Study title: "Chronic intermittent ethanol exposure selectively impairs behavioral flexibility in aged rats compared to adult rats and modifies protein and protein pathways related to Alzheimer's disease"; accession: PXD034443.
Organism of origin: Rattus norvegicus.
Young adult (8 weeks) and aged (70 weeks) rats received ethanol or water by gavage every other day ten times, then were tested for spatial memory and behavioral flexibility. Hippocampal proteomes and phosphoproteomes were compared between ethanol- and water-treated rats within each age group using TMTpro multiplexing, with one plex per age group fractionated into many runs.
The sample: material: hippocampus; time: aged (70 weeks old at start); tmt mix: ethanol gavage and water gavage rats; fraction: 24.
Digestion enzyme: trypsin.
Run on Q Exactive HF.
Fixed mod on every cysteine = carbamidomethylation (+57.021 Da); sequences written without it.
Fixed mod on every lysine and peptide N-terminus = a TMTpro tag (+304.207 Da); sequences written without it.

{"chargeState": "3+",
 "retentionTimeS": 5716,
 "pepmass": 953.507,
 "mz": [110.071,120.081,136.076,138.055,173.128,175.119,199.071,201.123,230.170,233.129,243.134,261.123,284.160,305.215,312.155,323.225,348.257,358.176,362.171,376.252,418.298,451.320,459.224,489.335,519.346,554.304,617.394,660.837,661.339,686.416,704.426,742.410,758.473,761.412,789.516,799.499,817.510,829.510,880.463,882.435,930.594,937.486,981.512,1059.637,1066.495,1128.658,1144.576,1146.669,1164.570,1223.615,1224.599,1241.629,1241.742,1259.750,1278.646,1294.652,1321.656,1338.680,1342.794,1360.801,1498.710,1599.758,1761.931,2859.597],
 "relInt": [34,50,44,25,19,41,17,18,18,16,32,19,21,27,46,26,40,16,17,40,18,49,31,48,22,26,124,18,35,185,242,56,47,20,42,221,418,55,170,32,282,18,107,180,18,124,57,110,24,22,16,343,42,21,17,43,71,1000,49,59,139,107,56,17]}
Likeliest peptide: ALQSLLESLTCPPYTPTQHLER, very strong, 99%
Modified residues: only the fixed ones
Molecular formula: C120[13C]7H205N31[15N]2O39S
Monoisotopic mass: 2857.4969 Da
Intensity explained: 86%
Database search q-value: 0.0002
Protein match: CYFIP related Rac1 interactor A (Cyria, A6HAQ2)
Residues: 102-123
Organism: Rattus norvegicus
Order not shown by the fragments: P16-Q18, H19-E21
Fragment annotation: y1 +R = 175.119 | y4 +HLE = 554.304 | y7 +PTQ = 880.463 | y8 +T = 981.512 | y9 +Y = 1144.576 | y10 +P = 1241.629 | y11 +P = 1338.680 | y12 +C = 1498.710 | y13 +T = 1599.758 | b1 +A = 376.252 | b2 +L = 489.335 | b3 +Q = 617.394 | b4 +S = 704.426 | b5 +L = 817.510 | b6 +L = 930.594 | b7 +E = 1059.637 | b8 +S = 1146.669 | b9 +L = 1259.750 | b10 +T = 1360.801 | y10-H2O = 1223.615 | y10-NH3 = 1224.599 | y11-NH3 = 1321.656 | y11-H2O 2+ = 660.837 | b4-H2O = 686.416 | b5-H2O = 799.499 | b8-H2O = 1128.658 | b9-H2O = 1241.742 | b10-H2O = 1342.794 | a1 = 348.257 | a5 = 789.516 | int SL-CO = 173.128 | int SL = 201.123 | int PY-CO = 233.129 | int LE = 243.134 | int PY = 261.123 | int PPY = 358.176 | int PYT = 362.171 | int PPYT = 459.224 | imm H = 110.071 | imm Y = 136.076 | cleaved tag = 305.215